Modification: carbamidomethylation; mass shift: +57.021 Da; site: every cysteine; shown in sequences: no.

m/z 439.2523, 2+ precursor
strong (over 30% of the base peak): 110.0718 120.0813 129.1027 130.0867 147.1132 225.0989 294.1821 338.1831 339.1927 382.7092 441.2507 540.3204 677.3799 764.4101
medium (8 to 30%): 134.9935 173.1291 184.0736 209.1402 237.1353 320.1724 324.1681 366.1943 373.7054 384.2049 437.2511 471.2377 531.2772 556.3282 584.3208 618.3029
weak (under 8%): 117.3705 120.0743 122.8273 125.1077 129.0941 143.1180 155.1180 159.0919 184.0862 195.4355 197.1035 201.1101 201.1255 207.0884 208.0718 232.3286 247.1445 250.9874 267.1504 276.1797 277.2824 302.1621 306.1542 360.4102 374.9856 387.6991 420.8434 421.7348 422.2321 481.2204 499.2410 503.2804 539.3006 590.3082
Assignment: LSHVFFK
Posterior probability: 99%
Runners-up: -
Elemental formula: C44H64N10O9
Theoretical neutral mass: 876.4858 Da
Precursor error: +4.9 ppm
Bond coverage: 6 of 6
From protein: STE20-related kinase adapter protein beta (STRADB, Q9C0K7)
Species: Homo sapiens
Measured neutral mass: 876.490 Da
Residues whose order the peaks leave open: none
Labelled peaks:
* 110.0718 = imm H
* 120.0813 = imm F
* 129.1027 = y1-H2O
* 130.0867 = y1-NH3
* 147.1132 = y1
* 173.1291 = a2
* 197.1035 = int. SH-CO
* 201.1255 = b2
* 207.0884 = int. SH-H2O
* 209.1402 = int. HV-CO
* 225.0989 = int. SH
* 237.1353 = int. HV
* 247.1445 = int. VF
* 294.1821 = y2
* 306.1542 = int. SHV-H2O
* 320.1724 = b3-H2O
* 324.1681 = int. SHV
* 338.1831 = b3
* 339.1927 = y5(2+)
* 366.1943 = b6(2+)
* 373.7054 = y6-H2O(2+)
* 382.7092 = y6(2+)
* 384.2049 = int. HVF
* 437.2511 = b4
* 441.2507 = y3
* 471.2377 = int. SHVF
* 540.3204 = y4
* 556.3282 = a5
* 584.3208 = b5
* 677.3799 = y5
* 764.4101 = y6

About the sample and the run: Sample: Homo sapiens. The fragments were produced by HCD.